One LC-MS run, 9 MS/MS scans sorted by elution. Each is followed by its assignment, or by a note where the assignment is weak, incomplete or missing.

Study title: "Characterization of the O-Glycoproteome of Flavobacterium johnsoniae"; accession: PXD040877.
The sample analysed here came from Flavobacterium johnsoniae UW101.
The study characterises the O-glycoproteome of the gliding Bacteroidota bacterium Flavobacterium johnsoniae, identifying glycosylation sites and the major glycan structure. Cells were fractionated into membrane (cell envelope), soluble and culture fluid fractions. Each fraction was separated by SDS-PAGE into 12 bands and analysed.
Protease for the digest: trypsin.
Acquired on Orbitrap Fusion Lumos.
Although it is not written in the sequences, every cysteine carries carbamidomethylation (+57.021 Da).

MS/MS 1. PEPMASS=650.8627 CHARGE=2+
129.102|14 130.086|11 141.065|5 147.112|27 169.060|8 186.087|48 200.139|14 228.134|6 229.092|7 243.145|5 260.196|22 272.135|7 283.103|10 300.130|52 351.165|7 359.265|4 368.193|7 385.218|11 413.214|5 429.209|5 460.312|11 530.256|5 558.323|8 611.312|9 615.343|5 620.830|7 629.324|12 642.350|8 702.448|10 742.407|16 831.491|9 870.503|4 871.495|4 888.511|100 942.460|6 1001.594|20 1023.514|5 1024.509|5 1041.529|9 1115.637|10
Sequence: ANNIGENKTVIK
Probability: 99%
Calculated monoisotopic mass: 1299.7147 Da; Precursor error: -2.9 ppm; Share of listed intensity explained: 87%; Backbone bonds with an ion: 10 of 11; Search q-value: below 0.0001
Annotation: 129.102: y1-H2O, 130.086: y1-NH3, 147.112: y1, 169.060: b2-NH3, 186.087: b2, 200.139: internal-NI-CO, 228.134: internal-NI, 229.092: internal-NN, 243.145: internal-NK, 260.196: y2, 272.135: a3, 283.103: b3-NH3, 300.130: b3, 359.265: y3, 385.218: a4, 413.214: b4, 429.209: internal-GENK, 460.312: y4, 558.323: y10++, 615.343: y11++, 642.350: parent-NH3++, 702.448: y6, 831.491: y7, 870.503: y8-H2O, 888.511: y8, 942.460: b9, 1001.594: y9, 1023.514: b10-H2O, 1024.509: b10-NH3, 1041.529: b10, 1115.637: y10

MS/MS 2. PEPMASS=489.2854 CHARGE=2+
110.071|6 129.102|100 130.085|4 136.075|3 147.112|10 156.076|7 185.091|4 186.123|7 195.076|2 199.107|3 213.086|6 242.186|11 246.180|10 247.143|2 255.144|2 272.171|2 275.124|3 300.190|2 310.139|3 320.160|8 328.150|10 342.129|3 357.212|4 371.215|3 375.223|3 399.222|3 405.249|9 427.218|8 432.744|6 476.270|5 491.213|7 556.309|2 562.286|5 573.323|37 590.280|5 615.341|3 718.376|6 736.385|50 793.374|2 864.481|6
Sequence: IKYPTEVK
Probability: 99%
Calculated monoisotopic mass: 976.5593 Da; Precursor error: -3.2 ppm; Share of listed intensity explained: 79%; Backbone bonds with an ion: 7 of 7; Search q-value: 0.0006
Annotation: 129.102: y1-H2O, 130.085: y1-NH3, 136.075: imm. Y, 147.112: y1, 199.107: internal-PT, 242.186: b2, 246.180: y2, 310.139: internal-PTE-H2O, 328.150: internal-PTE, 357.212: y3-H2O, 375.223: y3, 405.249: b3, 427.218: internal-PTEV, 432.744: y7++, 476.270: y4, 491.213: internal-YPTE, 573.323: y5, 718.376: y6-H2O, 736.385: y6, 864.481: y7

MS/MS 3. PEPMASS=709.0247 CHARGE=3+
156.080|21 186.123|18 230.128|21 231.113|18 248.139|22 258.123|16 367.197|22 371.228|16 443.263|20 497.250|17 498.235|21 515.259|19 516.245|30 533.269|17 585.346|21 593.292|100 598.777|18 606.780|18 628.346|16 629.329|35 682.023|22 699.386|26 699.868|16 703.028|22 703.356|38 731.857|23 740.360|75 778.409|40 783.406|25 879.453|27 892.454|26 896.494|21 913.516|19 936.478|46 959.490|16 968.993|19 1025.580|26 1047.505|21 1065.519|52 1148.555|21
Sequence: QFKEIPGIM[+15.9949]EGTGKPEYGK
Probability: 99%
Calculated monoisotopic mass: 2124.0561 Da; Precursor error: -1.8 ppm; Share of listed intensity explained: 69%; Backbone bonds with an ion: 9 of 18; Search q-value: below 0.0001
Annotation: 186.123: y2-H2O, 248.139: a2, 258.123: b2-H2O, 367.197: y3, 371.228: internal-KEI, 515.259: b4-H2O, 516.245: b4-NH3, 533.269: b4, 593.292: y5, 606.780: y11++, 628.346: b5-H2O, 629.329: b5-NH3, 703.028: parent-H2O+++, 703.356: parent-NH3+++, 740.360: y14++, 778.409: y7, 783.406: b7-NH3, 879.453: y8, 896.494: b8-NH3, 913.516: b8, 936.478: y9, 1047.505: y10-H2O, 1065.519: y10, 1148.555: y11-CH4SO

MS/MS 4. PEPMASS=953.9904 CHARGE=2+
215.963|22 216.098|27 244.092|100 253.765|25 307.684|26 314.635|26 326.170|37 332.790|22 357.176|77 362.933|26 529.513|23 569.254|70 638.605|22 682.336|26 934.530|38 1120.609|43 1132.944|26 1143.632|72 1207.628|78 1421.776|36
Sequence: NEIETISGEVTAM[+15.9949]QIKK
Probability: 90%
Calculated monoisotopic mass: 1905.9717 Da; Precursor error: -2.9 ppm; Share of listed intensity explained: 69%; Backbone bonds with an ion: 6 of 16; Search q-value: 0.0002
Annotation: 216.098: a2, 244.092: b2, 357.176: b3, 569.254: b5-H2O, 682.336: b6-H2O, 934.530: y8, 1120.609: y10, 1143.632: y11-CH4SO, 1207.628: y11, 1421.776: y13

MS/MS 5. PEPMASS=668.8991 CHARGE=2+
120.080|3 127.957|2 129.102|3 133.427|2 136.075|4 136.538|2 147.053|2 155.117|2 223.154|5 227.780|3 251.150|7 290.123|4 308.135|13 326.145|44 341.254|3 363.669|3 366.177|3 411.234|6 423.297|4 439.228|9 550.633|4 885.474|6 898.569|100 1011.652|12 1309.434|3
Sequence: TSHIPVILLTSR
Probability: 60%
Annotation: 223.154: internal-HI-CO, 251.150: internal-HI, 308.135: b3-H2O, 326.145: b3, 411.234: a4, 423.297: internal-IPVI, 439.228: b4, 898.569: y8, 1011.652: y9

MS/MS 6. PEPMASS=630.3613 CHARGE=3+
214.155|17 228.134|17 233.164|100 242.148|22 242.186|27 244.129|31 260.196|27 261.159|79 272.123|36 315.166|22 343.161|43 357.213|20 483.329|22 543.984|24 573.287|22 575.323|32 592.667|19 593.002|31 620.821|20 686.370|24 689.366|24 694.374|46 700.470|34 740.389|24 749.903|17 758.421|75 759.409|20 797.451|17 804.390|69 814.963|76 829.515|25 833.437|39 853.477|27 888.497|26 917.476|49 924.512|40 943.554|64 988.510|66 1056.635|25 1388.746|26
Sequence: IFLKDSEINEAKQLLK
Probability: 99%
Calculated monoisotopic mass: 1888.0670 Da; Precursor error: -2.6 ppm; Share of listed intensity explained: 61%; Backbone bonds with an ion: 10 of 15; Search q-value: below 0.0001
Annotation: 214.155: internal-QL-CO, 228.134: internal-IN, 233.164: a2, 242.148: internal-QL, 242.186: y2-H2O, 244.129: internal-KD, 260.196: y2, 261.159: b2, 357.213: internal-LKD, 483.329: y4-H2O, 592.667: y15+++, 593.002: y15+++ 13C, 694.374: y12++, 700.470: y6, 749.903: b13-H2O++, 758.421: y13++, 814.963: y14++, 829.515: y7, 833.437: b7, 888.497: y15++, 943.554: y8, 1056.635: y9, 1388.746: b12

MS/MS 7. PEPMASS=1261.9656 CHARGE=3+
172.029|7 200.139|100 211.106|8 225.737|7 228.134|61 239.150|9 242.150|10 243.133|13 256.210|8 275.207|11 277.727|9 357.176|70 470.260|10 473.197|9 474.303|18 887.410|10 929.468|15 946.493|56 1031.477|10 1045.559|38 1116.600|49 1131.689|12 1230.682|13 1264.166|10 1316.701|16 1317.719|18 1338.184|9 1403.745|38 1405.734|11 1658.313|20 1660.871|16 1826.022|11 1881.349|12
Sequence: NIELSDNTLQMMKLQYNSGSISSLAVNQTEAQKK
Probability: 90%
Calculated monoisotopic mass: 3782.8819 Da; Precursor error: -1.8 ppm; Share of listed intensity explained: 74%; Backbone bonds with an ion: 11 of 33; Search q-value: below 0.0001
Annotation: 200.139: a2, 211.106: b2-NH3, 228.134: b2, 242.150: internal-LQ, 243.133: internal-IE, 275.207: y2, 357.176: b3, 470.260: b4, 473.197: internal-NQTE, 474.303: y4, 887.410: b8, 929.468: y8-NH3, 946.493: y8, 1045.559: y9, 1116.600: y10, 1403.745: y13, 1660.871: y16

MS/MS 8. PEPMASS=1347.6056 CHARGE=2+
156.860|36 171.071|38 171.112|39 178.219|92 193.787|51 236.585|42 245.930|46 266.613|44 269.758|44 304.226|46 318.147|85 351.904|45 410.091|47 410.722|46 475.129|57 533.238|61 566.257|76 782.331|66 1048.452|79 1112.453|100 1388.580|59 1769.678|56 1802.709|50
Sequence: VAM[+15.9949]AGSVENAVNFYLSQDSESM[+15.9949]NAK
Probability: 90%
Calculated monoisotopic mass: 2693.1949 Da; Precursor error: +0.6 ppm; Share of listed intensity explained: 43%; Backbone bonds with an ion: 7 of 24; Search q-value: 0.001
Annotation: 171.112: b2, 318.147: b3, 533.238: b6, 566.257: y5, 782.331: y7, 1048.452: y10-CH4SO, 1112.453: y10, 1388.580: y12

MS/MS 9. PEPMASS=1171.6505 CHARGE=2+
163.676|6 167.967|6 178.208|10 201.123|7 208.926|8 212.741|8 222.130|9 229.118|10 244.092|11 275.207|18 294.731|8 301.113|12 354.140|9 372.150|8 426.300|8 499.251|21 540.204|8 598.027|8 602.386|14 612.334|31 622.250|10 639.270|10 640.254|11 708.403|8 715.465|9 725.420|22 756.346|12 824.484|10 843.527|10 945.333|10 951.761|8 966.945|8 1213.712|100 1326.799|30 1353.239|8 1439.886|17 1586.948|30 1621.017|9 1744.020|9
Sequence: VEQNEGVFIIPSSVQIIVDKK
Probability: 90%
Calculated monoisotopic mass: 2341.2893 Da; Precursor error: -1.2 ppm; Share of listed intensity explained: 67%; Backbone bonds with an ion: 9 of 20; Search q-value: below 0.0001
Annotation: 201.123: a2, 229.118: b2, 244.092: internal-NE, 275.207: y2, 301.113: internal-NEG, 354.140: internal-EQN-H2O, 372.150: internal-EQN, 499.251: internal-PSSVQ, 602.386: y5, 612.334: internal-PSSVQI, 639.270: b6-H2O, 640.254: b6-NH3, 715.465: y6, 756.346: b7, 843.527: y7, 1213.712: y11, 1326.799: y12, 1439.886: y13, 1586.948: y14